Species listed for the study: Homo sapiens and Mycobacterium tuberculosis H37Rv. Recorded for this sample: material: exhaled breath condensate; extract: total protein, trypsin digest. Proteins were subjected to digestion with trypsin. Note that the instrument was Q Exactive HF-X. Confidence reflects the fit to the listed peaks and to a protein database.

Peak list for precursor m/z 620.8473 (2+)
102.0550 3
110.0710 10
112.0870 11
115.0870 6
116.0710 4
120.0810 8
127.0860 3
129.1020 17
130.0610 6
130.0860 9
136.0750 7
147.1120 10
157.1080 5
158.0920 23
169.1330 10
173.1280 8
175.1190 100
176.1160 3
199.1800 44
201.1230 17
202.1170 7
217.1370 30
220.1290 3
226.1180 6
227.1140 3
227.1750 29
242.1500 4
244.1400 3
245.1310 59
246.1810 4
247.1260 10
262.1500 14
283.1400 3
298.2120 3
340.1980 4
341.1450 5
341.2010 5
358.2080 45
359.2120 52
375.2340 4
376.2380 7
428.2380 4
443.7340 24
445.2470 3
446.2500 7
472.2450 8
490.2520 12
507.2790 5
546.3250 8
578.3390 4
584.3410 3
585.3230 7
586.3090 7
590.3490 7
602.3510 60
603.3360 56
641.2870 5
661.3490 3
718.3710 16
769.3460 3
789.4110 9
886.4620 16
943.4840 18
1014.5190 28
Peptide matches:
* ILAGPAGDSNVVK, almost certain
Mods: none
Molecular formula: C54H93N15O18
Calculated monoisotopic mass: 1239.6823 Da
From protein: von Willebrand factor (VWF, P04275)
Location: 1838-1850
Observed mass: 1239.680 Da
Residues the ladder does not order: S9-V11
Peaks accounted for:
199.1800,a2
227.1750,b2
1014.5190,y11
443.7340,y9²⁺
943.4840,y10
129.1020,y1-H2O
886.4620,y9
718.3710,y7
147.1120,y1
789.4110,y8
130.0860,y1-NH3
546.3250,y5
472.2450,y10²⁺
226.1180,internal AGP
341.1450,internal PAGD
246.1810,y2
242.1500,internal LAG
661.3490,y6
298.2120,b3
283.1400,internal GPAG